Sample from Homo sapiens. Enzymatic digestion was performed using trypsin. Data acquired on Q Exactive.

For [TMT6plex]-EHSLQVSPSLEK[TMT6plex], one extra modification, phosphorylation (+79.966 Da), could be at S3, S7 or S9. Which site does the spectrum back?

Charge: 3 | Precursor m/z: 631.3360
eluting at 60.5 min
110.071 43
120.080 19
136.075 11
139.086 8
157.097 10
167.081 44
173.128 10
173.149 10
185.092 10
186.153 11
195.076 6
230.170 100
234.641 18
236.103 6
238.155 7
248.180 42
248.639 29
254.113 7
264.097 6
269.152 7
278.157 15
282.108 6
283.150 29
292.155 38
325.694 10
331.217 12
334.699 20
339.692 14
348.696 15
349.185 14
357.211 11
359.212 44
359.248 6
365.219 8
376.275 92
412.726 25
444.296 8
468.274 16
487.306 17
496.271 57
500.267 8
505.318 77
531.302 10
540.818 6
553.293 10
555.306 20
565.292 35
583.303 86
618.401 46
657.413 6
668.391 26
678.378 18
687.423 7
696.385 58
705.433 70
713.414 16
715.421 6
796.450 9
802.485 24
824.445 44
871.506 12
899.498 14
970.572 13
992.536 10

ion(s): y(4) at 705.433 and y(5) at 802.485 | fits: S7 | does not fit: S9. b(3) at 583.303, b(4) at 696.385 and b(5) at 824.445 can be explained by S7 but not by S3. The modified residue is S7: [TMT6plex]-EHSLQVS[Phospho]PSLEK[TMT6plex].

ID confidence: 99%
Peak identities: 230.17 = whole tag | 376.28 = y(1) | 583.30 = b(3) | 505.32 = y(2) | 705.43 = y(4) | 696.39 = b(4) | 496.27 = b(2) | 618.40 = y(3) | 824.45 = b(5) | 167.08 = int. PS-H2O | 359.21 = b(1) | 110.07 = immonium H | 292.16 = b(3)++ | 565.29 = b(3)-H2O | 283.15 = b(3)-H2O++ | 248.64 = b(2)++ | 668.39 = a(4) | 412.73 = b(5)++ | 802.49 = y(5) | 555.31 = a(3) | 678.38 = b(4)-H2O | 487.31 = y(2)-H2O | 468.27 = a(2) | 348.70 = b(4)++ | 339.69 = b(4)-H2O++ | 970.57 = y(7)-H3PO4 | 331.22 = a(1) | 871.51 = y(6)-H3PO4 | 992.54 = b(7)-H3PO4 | 157.10 = int. PS-CO | 185.09 = int. PS | 796.45 = a(5) | 687.42 = y(4)-H2O | 359.25 = y(1)-NH3